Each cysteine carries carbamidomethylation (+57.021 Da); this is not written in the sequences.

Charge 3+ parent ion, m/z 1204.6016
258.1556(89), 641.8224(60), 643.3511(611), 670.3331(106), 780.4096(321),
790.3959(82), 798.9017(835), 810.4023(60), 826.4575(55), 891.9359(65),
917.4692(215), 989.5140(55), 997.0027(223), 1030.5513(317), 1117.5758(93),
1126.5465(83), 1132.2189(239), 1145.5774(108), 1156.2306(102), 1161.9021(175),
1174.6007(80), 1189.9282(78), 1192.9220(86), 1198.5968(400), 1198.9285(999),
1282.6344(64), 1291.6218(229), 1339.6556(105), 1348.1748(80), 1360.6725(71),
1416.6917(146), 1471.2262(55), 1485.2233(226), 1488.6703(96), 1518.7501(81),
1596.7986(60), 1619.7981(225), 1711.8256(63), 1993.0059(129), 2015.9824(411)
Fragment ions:
mz,ion
258.16,b2
641.82,y11(2+)
643.35,y6
670.33,y12(2+)
780.41,y7
790.40,y15-NH3(2+)
798.90,y15(2+)
810.40,b15(2+)
826.46,b8
891.94,y17(2+)
917.47,y8
989.51,b9
997.00,y19(2+)
1030.55,y9
1117.58,b10
1145.58,y10
1174.60,b11
1198.60,precursor-H2O(3+)
1198.93,precursor-NH3(3+)
1282.63,y11
1291.62,b25(2+)
1339.66,y12
1348.17,b26(2+)
1360.67,b12
1416.69,b27(2+)
1485.22,b28(2+)
1518.75,b14
1596.80,y15
1619.80,b15
1711.83,y16
1993.01,y19
2015.98,b19
First choice: RTPPAGVFYQGWSATPIAN(+0.98)GSLGHDIHHPRGDAK
Reliability: almost certain, 99%
Monoisotopic mass: 3610.7818 Da; Error: +0.3 ppm; Share of listed intensity explained: 88%; Backbone bonds with an ion: 18 of 33; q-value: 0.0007; Measured neutral mass: 3610.783 Da

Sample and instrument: Digestion enzyme: trypsin. Instrument: Q Exactive HF-X (fragmentation by HCD).